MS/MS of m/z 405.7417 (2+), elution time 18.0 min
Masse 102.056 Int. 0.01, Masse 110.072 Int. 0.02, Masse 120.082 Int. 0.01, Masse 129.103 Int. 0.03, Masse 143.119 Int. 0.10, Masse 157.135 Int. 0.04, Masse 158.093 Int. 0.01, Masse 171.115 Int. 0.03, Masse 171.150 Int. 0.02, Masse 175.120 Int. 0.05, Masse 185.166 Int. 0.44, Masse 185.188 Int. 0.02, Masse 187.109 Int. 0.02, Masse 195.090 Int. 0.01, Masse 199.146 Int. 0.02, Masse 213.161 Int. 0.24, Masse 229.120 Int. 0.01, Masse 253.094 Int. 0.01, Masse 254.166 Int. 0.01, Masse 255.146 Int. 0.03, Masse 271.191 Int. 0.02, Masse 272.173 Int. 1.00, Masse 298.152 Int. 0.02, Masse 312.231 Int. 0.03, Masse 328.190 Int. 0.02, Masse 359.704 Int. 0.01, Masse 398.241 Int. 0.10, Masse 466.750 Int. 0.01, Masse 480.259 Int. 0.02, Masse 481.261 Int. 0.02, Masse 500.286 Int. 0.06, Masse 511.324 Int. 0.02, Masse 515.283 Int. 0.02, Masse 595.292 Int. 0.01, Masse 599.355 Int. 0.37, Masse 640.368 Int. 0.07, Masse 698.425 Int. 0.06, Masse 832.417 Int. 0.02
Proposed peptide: GLEIPGPK (0.90)
Molecular formula: C37H63N9O11
Precursor error: +5.1 ppm
Matched intensity: 12%
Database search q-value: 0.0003
Protein match: Methylenetetrahydrofolate reductase (DEACI_0514, A0A8S0X389)
Residues: 145-152
Protein's organism: Acididesulfobacillus acetoxydans
Residues the ladder does not order: G1-L2, P5-K8
Interpreted peaks:
Masse 102.056 Int. 0.01 immonium E, Masse 110.072 Int. 0.02 ?, Masse 120.082 Int. 0.01 ?, Masse 129.103 Int. 0.03 y1-H2O, Masse 143.119 Int. 0.10 a2, Masse 157.135 Int. 0.04 ?, Masse 158.093 Int. 0.01 ?, Masse 171.115 Int. 0.03 b2, Masse 171.150 Int. 0.02 ?, Masse 175.120 Int. 0.05 ?, Masse 185.166 Int. 0.44 ?, Masse 185.188 Int. 0.02 ?, Masse 187.109 Int. 0.02 ?, Masse 195.090 Int. 0.01 ?, Masse 199.146 Int. 0.02 ?, Masse 213.161 Int. 0.24 ?, Masse 229.120 Int. 0.01 ?, Masse 253.094 Int. 0.01 ?, Masse 254.166 Int. 0.01 ?, Masse 255.146 Int. 0.03 ?, Masse 271.191 Int. 0.02 ?, Masse 272.173 Int. 1.00 ?, Masse 298.152 Int. 0.02 ?, Masse 312.231 Int. 0.03 ?, Masse 328.190 Int. 0.02 ?, Masse 359.704 Int. 0.01 ?, Masse 398.241 Int. 0.10 y4, Masse 466.750 Int. 0.01 ?, Masse 480.259 Int. 0.02 ?, Masse 481.261 Int. 0.02 ?, Masse 500.286 Int. 0.06 ?, Masse 511.324 Int. 0.02 y5, Masse 515.283 Int. 0.02 ?, Masse 595.292 Int. 0.01 ?, Masse 599.355 Int. 0.37 ?, Masse 640.368 Int. 0.07 y6, Masse 698.425 Int. 0.06 ?, Masse 832.417 Int. 0.02 ?

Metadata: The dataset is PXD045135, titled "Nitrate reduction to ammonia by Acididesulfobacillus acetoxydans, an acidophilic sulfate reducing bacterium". The sample derives from Acididesulfobacillus acetoxydans. Conditions of this sample: strain: DSM 29876; material: cells; medium: anoxic basal medium with glycerol and yeast extract; time: mid-exponential phase; treatment: nitrate as electron acceptor (20 mM nitrate). For digestion, trypsin was used. Instrument = Orbitrap Exploris 480; fragmentation = HCD.